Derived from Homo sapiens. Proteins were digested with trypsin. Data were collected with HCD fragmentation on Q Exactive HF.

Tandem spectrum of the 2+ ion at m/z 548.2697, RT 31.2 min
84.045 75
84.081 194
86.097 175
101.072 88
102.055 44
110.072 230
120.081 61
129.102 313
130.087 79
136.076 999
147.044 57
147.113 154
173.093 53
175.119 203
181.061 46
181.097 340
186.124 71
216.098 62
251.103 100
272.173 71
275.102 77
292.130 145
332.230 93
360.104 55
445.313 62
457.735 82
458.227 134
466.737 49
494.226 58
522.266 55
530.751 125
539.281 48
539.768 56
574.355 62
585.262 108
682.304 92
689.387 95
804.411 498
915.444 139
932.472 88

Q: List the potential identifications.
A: YQDDELGKK
Assignment confidence: very strong
Competing matches: none

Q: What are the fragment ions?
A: 84.045 = Imm-E-H2O, 84.081 = Imm-K-NH3, 86.097 = Imm-L/I, 101.072 = Imm-Q, 102.055 = Imm-E, 129.102 = y1-H2O, 130.087 = y1-NH3, 136.076 = Imm-Y, 147.113 = y1, 186.124 = int. GK, 275.102 = b2-NH3, 292.130 = b2, 332.230 = y3, 360.104 = int. DDE, 445.313 = y4, 457.735 = y8-H2O²⁺, 458.227 = y8-NH3²⁺, 466.737 = y8²⁺, 574.355 = y5, 689.387 = y6, 804.411 = y7, 915.444 = y8-NH3, 932.472 = y8